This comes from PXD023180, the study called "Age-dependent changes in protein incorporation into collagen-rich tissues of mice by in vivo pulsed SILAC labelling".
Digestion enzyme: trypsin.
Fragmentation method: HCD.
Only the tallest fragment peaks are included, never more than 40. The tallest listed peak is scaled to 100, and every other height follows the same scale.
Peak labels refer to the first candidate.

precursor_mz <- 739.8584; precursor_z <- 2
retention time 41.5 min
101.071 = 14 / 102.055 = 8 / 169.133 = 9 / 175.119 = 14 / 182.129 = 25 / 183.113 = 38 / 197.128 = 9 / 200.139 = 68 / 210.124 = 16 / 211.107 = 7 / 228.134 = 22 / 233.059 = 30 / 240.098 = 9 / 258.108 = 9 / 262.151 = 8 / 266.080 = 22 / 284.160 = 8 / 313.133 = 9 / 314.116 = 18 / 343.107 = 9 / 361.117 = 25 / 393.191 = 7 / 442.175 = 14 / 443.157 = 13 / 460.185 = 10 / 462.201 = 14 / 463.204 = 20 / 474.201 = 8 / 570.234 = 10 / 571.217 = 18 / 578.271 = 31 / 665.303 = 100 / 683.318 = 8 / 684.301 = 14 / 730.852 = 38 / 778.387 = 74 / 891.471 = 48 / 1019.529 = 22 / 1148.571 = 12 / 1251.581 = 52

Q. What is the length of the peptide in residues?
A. 13 residues long.

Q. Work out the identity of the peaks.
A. y6+ 665.303, y7+ 778.387, a2+ 200.139, y11+ 1251.581, y8+ 891.471, parent-H2O++ 730.852, y5+ 578.271, internal CE 233.059, internal CEQ 361.117, y9+ 1019.529, b2+ 228.134, b3-NH3+ 314.116, b5-NH3+ 571.217, b2-H2O+ 210.124, b6-NH3+ 684.301, a1+ 101.071, b4-H2O+ 442.175, y1+ 175.119, b4-NH3+ 443.157, y10+ 1148.571, b4+ 460.185, b5-H2O+ 570.234, internal EQ-H2O 240.098, internal CEQ-H2O 343.107, internal EQ 258.108, b3-H2O+ 313.133, b6-H2O+ 683.318, y2+ 262.151, imm. E 102.055, internal CEQL 474.201, y3+ 393.191, b2-NH3+ 211.107

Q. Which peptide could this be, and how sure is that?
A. QVCEQLISGQMSR
Probability correct: 99%